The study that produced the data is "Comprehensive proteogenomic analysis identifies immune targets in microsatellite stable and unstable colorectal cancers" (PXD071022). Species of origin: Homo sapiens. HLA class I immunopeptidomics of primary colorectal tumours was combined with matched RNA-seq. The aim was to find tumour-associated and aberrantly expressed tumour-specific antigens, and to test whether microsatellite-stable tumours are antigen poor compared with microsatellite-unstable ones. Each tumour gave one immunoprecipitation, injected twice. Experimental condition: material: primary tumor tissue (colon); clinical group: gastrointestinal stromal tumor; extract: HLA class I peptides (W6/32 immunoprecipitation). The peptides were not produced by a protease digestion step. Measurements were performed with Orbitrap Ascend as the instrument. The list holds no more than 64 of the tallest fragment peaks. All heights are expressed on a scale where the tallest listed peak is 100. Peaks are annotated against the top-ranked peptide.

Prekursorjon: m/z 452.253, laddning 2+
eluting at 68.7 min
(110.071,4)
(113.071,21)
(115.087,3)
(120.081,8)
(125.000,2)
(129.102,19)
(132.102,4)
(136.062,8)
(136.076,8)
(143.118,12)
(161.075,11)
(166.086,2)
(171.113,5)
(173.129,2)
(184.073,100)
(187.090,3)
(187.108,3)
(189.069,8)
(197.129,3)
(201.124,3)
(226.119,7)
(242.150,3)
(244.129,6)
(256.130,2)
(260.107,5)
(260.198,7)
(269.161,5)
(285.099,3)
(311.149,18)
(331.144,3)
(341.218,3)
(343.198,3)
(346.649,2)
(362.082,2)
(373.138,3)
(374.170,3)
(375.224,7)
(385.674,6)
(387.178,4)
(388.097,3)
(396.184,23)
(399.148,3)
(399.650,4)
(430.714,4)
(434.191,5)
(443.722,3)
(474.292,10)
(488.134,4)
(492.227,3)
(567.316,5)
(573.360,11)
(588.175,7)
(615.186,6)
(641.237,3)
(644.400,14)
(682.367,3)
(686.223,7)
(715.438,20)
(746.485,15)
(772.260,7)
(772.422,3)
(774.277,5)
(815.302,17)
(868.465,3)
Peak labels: y1 132.102 | a2 161.075 | b2 189.069 | b3 260.107 | y2 260.198 | b4 331.144 | y3 375.224 | y4 474.292 | y5 573.360 | y6 644.400 | y7 715.438
Possible peptides:
1. GMAAVVDKI 99%
Formula: C39H70N10O12S; Calculated monoisotopic mass: 902.4895 Da; Protein's organism: Homo sapiens; Precursor neutral mass: 902.491 Da; Order not fixed by the main ion series: G1-M2